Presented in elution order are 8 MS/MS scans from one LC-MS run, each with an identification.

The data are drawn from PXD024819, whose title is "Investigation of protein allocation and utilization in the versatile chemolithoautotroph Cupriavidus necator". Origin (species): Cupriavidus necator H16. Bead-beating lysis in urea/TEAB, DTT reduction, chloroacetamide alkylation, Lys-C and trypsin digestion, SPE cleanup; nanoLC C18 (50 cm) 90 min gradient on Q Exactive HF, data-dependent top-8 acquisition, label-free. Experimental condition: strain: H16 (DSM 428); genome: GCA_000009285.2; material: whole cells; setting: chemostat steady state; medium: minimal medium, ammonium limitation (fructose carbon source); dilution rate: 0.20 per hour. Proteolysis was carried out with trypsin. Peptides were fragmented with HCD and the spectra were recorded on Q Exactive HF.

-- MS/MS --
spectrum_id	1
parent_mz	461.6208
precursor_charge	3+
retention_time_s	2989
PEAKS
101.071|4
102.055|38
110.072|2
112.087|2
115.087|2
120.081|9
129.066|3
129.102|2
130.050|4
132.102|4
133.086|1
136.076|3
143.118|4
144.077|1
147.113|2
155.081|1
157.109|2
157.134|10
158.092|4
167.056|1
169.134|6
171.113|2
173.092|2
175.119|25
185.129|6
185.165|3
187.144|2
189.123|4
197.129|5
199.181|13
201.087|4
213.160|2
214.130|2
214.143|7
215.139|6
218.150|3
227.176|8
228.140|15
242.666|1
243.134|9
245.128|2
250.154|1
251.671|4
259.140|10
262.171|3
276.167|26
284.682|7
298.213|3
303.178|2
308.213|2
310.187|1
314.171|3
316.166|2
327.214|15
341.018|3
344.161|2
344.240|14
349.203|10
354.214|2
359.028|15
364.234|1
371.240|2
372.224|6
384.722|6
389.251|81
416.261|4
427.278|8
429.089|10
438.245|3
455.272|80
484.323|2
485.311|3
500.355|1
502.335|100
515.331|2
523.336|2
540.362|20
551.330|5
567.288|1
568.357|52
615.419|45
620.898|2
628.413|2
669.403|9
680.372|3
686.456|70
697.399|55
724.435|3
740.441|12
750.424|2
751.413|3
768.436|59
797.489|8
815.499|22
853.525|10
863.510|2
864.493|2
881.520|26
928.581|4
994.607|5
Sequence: RGLQLEALLLTR
How sure: 0.99
Modifications: none; Molecular formula: C61H111N19O17; Intensity explained: 87%; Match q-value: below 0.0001
Assignments:
101.071 → imm Q
102.055 → imm E
112.087 → imm R-NH3
143.118 → internal GL-CO
157.109 → y1-H2O
157.134 → internal AL-CO
158.092 → y1-NH3
171.113 → internal GL
173.092 → internal EA-CO
175.119 → y1
185.129 → internal AL
187.144 → internal LT-CO
197.129 → internal LT-H2O
199.181 → internal LL-CO
201.087 → internal EA
214.130 → b2
215.139 → internal LT
227.176 → internal LL
228.140 → b4++
242.666 → y4-H2O++
243.134 → internal LE
251.671 → y4++
259.140 → y2-NH3
276.167 → y2
284.682 → b5++
298.213 → internal ALL
308.213 → y5++
310.187 → b3-NH3
314.171 → internal LEA
327.214 → b3
349.203 → b6++
371.240 → y3-H2O
372.224 → y3-NH3
384.722 → b7++
389.251 → y3
427.278 → a4
438.245 → b4-NH3
455.272 → b4
484.323 → y4-H2O
485.311 → y4-NH3
502.335 → y4
540.362 → a5
551.330 → b5-NH3
568.357 → b5
615.419 → y5
669.403 → a6
680.372 → b6-NH3
686.456 → y6
697.399 → b6
740.441 → a7
750.424 → b7-H2O
751.413 → b7-NH3
768.436 → b7
797.489 → y7-H2O
815.499 → y7
853.525 → a8
863.510 → b8-H2O
864.493 → b8-NH3
881.520 → b8
928.581 → y8
994.607 → b9

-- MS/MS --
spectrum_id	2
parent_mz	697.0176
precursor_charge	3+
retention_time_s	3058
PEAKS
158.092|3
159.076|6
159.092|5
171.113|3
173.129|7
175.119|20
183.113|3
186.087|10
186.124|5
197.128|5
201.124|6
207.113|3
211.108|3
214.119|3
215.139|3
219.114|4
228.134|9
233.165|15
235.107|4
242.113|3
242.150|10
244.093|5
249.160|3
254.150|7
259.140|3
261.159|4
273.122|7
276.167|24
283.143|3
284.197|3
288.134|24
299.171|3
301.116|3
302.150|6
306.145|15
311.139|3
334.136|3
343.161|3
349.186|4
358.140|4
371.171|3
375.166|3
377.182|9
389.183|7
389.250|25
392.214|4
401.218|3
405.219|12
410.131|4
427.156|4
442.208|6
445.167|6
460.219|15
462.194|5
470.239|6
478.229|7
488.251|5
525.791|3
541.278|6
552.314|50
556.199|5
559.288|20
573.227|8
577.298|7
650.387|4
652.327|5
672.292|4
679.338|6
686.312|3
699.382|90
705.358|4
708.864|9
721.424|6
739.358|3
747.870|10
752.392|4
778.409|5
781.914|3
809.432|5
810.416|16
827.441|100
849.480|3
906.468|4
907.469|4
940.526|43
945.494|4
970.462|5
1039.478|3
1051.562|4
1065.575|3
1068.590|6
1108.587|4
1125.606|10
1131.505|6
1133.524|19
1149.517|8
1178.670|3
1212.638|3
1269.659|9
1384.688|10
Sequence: ASFATVQDGSGQIQFYITR
How sure: 0.99
Modifications: none; Molecular formula: C93H141N25O30; Intensity explained: 73%; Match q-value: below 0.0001
Assignments:
158.092 → y1-NH3
159.076 → b2
173.129 → internal TV-CO
175.119 → y1
183.113 → internal TV-H2O
186.087 → internal GQ
186.124 → y3-H2O++
197.128 → internal IT-H2O
201.124 → internal TV
207.113 → internal SF-CO
215.139 → internal IT
219.114 → internal FA
235.107 → internal SF
242.150 → internal QI
244.093 → internal QD
259.140 → y2-NH3
273.122 → internal SGQ
276.167 → y2
283.143 → internal FY-CO
288.134 → b3-H2O
301.116 → internal QDG
306.145 → b3
311.139 → internal FY
343.161 → internal VQD
349.186 → a4
377.182 → b4
389.250 → y3
405.219 → y6-H2O++
460.219 → b5-H2O
478.229 → b5
525.791 → y8-H2O++
552.314 → y4
559.288 → b6-H2O
577.298 → b6
699.382 → y5
705.358 → b7
747.870 → y13-H2O++
809.432 → y6-H2O
810.416 → y6-NH3
827.441 → y6
940.526 → y7
1051.562 → y8-NH3
1068.590 → y8
1108.587 → y9-NH3
1125.606 → y9
1131.505 → b12-H2O
1149.517 → b12
1212.638 → y10
1269.659 → y11
1384.688 → y12
Another precursor seems to contribute: LNAQLTELTEQQAAYIGVK (3+, m/z 697.38): b2 228.134, b3 299.171, y6 650.387, y7 721.424, y8 849.480

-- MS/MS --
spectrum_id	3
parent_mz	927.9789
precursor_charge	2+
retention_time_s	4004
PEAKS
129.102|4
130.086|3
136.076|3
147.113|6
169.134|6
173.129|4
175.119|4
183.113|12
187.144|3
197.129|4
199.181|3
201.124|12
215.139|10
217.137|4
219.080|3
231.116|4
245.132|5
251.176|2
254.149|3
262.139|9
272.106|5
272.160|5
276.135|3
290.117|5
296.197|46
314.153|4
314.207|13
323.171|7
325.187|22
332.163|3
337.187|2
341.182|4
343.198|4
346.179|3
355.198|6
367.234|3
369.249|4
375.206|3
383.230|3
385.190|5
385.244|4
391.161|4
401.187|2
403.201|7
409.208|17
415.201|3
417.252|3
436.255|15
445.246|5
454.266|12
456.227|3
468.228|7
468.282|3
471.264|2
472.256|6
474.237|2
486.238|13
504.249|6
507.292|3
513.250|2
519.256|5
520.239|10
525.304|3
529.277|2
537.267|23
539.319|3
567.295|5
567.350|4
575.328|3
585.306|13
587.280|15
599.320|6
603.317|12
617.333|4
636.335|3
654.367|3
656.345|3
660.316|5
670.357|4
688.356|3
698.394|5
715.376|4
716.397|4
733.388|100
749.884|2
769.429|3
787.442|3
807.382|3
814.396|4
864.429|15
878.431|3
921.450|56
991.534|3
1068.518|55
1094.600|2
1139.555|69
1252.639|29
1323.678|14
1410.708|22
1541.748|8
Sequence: VTLMSAIAFGMPVQFDK
How sure: 0.99
Modifications: none; Molecular formula: C85H135N19O23S2; Intensity explained: 80%; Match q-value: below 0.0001
Assignments:
129.102 → y1-H2O
130.086 → y1-NH3
147.113 → y1
169.134 → internal PV-CO
173.129 → a2
183.113 → b2-H2O
187.144 → internal TL-CO
197.129 → internal PV
201.124 → b2
215.139 → internal TL
217.137 → internal LM-CO
219.080 → internal MS
245.132 → internal LM
254.149 → internal SAI-H2O
262.139 → y2
272.106 → internal MSA-H2O
272.160 → internal SAI
276.135 → internal QF
290.117 → internal MSA
296.197 → b3-H2O
314.153 → internal LMS-H2O
314.207 → b3
325.187 → internal PVQ
332.163 → internal LMS
343.198 → internal SAIA
346.179 → internal TLM
375.206 → internal VQF
385.190 → internal GMPV
391.161 → internal QFD
403.201 → internal LMSA
409.208 → y3
417.252 → a4
445.246 → b4
456.227 → internal MPVQ
472.256 → internal PVQF
519.256 → y4-H2O
520.239 → y4-NH3
537.267 → y4
585.306 → b6-H2O
587.280 → internal PVQFD
603.317 → b6
636.335 → y5
698.394 → b7-H2O
715.376 → y6-H2O
716.397 → b7
733.388 → y6
769.429 → b8-H2O
787.442 → b8
864.429 → y7
921.450 → y8
991.534 → b10
1068.518 → y9
1139.555 → y10
1252.639 → y11
1323.678 → y12
1410.708 → y13
1541.748 → y14

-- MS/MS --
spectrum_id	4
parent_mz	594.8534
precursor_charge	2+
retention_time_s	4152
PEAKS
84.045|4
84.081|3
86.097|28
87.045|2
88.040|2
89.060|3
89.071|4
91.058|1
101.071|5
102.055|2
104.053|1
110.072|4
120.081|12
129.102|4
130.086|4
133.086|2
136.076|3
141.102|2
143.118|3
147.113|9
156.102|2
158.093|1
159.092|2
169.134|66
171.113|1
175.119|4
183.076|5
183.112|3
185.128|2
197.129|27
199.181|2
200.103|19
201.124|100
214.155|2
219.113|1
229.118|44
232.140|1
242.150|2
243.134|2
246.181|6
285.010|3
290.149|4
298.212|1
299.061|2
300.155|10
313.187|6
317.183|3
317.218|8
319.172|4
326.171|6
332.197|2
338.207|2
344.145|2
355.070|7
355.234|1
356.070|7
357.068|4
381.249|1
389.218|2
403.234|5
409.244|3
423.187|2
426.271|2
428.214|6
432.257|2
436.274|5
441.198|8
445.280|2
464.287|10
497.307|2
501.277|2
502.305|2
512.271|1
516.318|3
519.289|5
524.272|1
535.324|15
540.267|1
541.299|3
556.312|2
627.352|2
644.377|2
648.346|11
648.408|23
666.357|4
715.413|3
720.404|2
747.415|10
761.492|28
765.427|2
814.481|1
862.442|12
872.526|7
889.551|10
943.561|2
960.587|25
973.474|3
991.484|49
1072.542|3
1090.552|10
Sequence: DIAQLLAFAVK
How sure: 0.99
Modifications: none; Molecular formula: C56H93N13O15; Intensity explained: 56%; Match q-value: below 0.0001
Assignments:
84.045 → imm Q-NH3
84.081 → imm K-NH3
86.097 → imm L/I
88.040 → a1
101.071 → imm Q
120.081 → imm F
129.102 → y1-H2O
130.086 → y1-NH3
143.118 → internal AV-CO
147.113 → y1
171.113 → internal AV
185.128 → internal IA
200.103 → internal AQ
201.124 → a2
214.155 → internal QL-CO
219.113 → internal AF
229.118 → b2
242.150 → internal QL
246.181 → y2
290.149 → internal AFA
298.212 → internal LLA
300.155 → b3
313.187 → internal IAQ
317.218 → y3
332.197 → internal LAF
355.234 → internal QLL
381.249 → y7++
389.218 → internal AFAV
403.234 → internal LAFA
426.271 → internal IAQL
428.214 → b4
445.280 → y8++
464.287 → y4
524.272 → b5-NH3
535.324 → y5
541.299 → b5
648.408 → y6
761.492 → y7
872.526 → y8-NH3
889.551 → y8
943.561 → y9-NH3
960.587 → y9

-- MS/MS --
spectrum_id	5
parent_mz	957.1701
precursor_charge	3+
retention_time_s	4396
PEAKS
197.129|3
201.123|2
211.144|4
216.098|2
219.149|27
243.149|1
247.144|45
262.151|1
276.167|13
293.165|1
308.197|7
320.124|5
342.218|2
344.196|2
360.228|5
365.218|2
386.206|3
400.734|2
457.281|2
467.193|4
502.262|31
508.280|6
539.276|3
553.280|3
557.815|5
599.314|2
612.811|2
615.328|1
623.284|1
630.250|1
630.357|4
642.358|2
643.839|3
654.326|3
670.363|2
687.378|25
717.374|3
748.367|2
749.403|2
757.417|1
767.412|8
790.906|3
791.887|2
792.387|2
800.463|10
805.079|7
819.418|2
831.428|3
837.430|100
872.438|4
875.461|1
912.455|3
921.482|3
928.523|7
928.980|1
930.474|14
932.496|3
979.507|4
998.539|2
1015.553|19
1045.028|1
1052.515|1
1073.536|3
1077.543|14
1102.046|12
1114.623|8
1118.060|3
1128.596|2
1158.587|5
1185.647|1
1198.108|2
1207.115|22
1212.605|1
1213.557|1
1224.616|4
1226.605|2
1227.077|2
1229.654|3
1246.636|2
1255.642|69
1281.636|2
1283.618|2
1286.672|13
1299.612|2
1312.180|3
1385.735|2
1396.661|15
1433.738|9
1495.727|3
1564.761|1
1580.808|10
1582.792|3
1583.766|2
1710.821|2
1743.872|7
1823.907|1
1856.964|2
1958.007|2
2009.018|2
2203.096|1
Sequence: VFLPPIGGMTLYFFGDVSQLGKPETR
How sure: 0.99
Modifications: none; Molecular formula: C135H205N31O36S; Intensity explained: 78%; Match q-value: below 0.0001
Assignments:
211.144 → internal LP
216.098 → internal SQ
219.149 → a2
247.144 → b2
276.167 → y2
308.197 → internal LPP
320.124 → internal FGD
342.218 → b3-H2O
344.196 → y6++
360.228 → b3
365.218 → internal PPIG
386.206 → internal SQLG
400.734 → y7++
457.281 → b4
467.193 → internal FFGD
502.262 → y4
508.280 → y9++
553.280 → internal PPIGGM
557.815 → y10++
615.328 → y11++
630.357 → y5
643.839 → y12++
687.378 → y6
717.374 → y13++
790.906 → y14++
800.463 → y7
837.430 → y23+++
872.438 → y15++
928.523 → y8
928.980 → y16++
979.507 → y17++
1015.553 → y9
1045.028 → y18++
1073.536 → y19++
1102.046 → y20++
1114.623 → y10
1158.587 → y21++
1198.108 → y22-H2O++
1207.115 → y22++
1229.654 → y11
1246.636 → y23-H2O++
1255.642 → y23++
1286.672 → y12
1312.180 → y24++
1433.738 → y13
1580.808 → y14
1743.872 → y15
1856.964 → y16
1958.007 → y17
2203.096 → y20

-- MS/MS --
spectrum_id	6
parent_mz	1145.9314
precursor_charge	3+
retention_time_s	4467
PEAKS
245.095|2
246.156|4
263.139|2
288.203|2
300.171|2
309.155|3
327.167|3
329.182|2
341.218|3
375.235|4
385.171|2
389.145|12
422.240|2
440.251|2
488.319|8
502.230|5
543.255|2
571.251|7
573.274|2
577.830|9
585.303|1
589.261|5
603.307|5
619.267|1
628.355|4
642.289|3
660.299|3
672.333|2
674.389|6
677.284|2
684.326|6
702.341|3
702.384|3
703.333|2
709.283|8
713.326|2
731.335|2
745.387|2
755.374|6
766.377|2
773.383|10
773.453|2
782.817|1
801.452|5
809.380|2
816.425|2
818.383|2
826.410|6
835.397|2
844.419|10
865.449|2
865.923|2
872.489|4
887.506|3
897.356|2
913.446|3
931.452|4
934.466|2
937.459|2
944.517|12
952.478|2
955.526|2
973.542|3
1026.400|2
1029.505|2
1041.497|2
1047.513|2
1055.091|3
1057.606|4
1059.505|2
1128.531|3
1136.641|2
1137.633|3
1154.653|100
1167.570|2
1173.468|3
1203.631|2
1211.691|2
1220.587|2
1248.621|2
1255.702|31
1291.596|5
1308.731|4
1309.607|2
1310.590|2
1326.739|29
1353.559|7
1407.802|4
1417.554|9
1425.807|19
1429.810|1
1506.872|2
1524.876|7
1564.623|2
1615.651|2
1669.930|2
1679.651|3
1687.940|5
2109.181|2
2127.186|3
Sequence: SDWISLAASQSYPAGTLYVVATPIGNVADLSLR
How sure: 0.99
Modifications: none; Molecular formula: C155H243N39O49; Intensity explained: 72%; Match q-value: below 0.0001
Assignments:
263.139 → internal YV
288.203 → y2
300.171 → internal WI
327.167 → internal PAGT
329.182 → y6-NH3++
375.235 → y3
389.145 → b3
440.251 → internal PAGTL
488.319 → y4
502.230 → b4
571.251 → b5-H2O
577.830 → y11++
589.261 → b5
628.355 → y12++
674.389 → y6
702.341 → b6
745.387 → a7
755.374 → b7-H2O
773.383 → b7
773.453 → y7
816.425 → a8
826.410 → b8-H2O
844.419 → b8
913.446 → b9-H2O
931.452 → b9
944.517 → y9
1041.497 → b10-H2O
1055.091 → y21-H2O++
1057.606 → y10
1059.505 → b10
1128.531 → b11-H2O
1136.641 → y11-H2O
1137.633 → y11-NH3
1154.653 → y11
1255.702 → y12
1291.596 → b12-H2O
1308.731 → y13-H2O
1309.607 → b12
1326.739 → y13
1407.802 → y14-H2O
1425.807 → y14
1506.872 → y15-H2O
1524.876 → y15
1669.930 → y16-H2O
1687.940 → y16
2109.181 → y21-H2O
2127.186 → y21

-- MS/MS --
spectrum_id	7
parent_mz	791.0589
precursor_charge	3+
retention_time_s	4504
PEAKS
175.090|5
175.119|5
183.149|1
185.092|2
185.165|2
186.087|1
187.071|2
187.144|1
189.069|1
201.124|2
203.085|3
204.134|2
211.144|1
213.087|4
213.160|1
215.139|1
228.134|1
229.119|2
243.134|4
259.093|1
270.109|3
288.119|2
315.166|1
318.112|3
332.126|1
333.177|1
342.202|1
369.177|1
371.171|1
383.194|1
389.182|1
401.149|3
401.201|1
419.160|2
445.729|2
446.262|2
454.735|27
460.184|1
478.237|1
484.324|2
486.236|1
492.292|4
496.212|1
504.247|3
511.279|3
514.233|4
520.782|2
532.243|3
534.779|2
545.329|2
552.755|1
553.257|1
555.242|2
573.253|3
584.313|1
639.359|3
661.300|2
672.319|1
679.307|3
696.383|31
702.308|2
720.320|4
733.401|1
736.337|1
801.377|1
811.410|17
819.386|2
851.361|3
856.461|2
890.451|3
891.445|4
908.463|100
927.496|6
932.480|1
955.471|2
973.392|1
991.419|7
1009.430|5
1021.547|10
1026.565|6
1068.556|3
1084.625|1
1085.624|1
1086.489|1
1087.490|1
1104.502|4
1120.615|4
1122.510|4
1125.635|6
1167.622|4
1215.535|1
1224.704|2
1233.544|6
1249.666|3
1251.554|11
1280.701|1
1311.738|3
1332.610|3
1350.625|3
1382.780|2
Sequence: MGETIFGDGTLEVLPDGFGFLR
How sure: 0.99
Modifications: none; Molecular formula: C108H163N25O33S; Intensity explained: 75%; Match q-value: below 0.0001
Assignments:
175.119 → y1
183.149 → internal LP-CO
185.092 → internal PD-CO
185.165 → internal VL-CO
187.071 → internal GE
187.144 → internal TI-CO
189.069 → b2
201.124 → internal EV-CO
211.144 → internal LP
213.087 → internal PD
213.160 → internal VL
215.139 → internal TI
229.119 → internal EV
243.134 → internal LE
270.109 → internal PDG
288.119 → internal GET
318.112 → b3
342.202 → internal LEV
383.194 → internal LPDG
401.149 → b4-H2O
401.201 → internal GETI
419.160 → b4
445.729 → y8-H2O++
454.735 → y8++
492.292 → y4
504.247 → a5
511.279 → y9++
514.233 → b5-H2O
532.243 → b5
639.359 → y5
661.300 → b6-H2O
679.307 → b6
696.383 → y6
736.337 → b7
811.410 → y7
851.361 → b8
890.451 → y8-H2O
908.463 → y8
991.419 → b10-H2O
1009.430 → b10
1021.547 → y9
1104.502 → b11-H2O
1120.615 → y10
1122.510 → b11
1233.544 → b12-H2O
1249.666 → y11
1251.554 → b12
1332.610 → b13-H2O
1350.625 → b13

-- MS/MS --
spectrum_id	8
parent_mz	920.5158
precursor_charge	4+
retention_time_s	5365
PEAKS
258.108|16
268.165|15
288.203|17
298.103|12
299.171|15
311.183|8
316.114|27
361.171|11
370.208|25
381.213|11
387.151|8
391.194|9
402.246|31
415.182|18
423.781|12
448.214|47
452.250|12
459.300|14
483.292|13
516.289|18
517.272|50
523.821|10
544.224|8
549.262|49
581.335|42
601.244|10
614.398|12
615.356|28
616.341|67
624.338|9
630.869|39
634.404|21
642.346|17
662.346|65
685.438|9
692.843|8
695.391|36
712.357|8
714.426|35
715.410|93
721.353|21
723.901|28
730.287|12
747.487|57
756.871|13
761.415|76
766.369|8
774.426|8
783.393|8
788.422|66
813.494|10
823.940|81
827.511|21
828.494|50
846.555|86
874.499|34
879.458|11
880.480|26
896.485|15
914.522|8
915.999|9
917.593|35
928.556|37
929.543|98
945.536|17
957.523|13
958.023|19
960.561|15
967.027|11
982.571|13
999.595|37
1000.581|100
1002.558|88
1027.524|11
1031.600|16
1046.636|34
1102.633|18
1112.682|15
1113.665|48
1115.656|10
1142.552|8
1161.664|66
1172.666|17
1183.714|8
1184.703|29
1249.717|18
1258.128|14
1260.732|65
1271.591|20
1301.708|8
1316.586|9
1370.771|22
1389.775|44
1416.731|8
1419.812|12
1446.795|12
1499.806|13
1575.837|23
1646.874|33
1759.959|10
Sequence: STATPLAPTPVTTTDVLIVGAGPVGLFAAFQAGVLGLR
How sure: 0.90
Modifications: none; Molecular formula: C169H276N42O49; Intensity explained: 8%; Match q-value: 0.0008
Assignments:
288.203 → y2
361.171 → b4
614.398 → y6
624.338 → b7-H2O
642.346 → b7
685.438 → y7
813.494 → y8
960.561 → y9
1031.600 → y10
1102.633 → y11
1161.664 → y24-H2O++
1419.812 → y14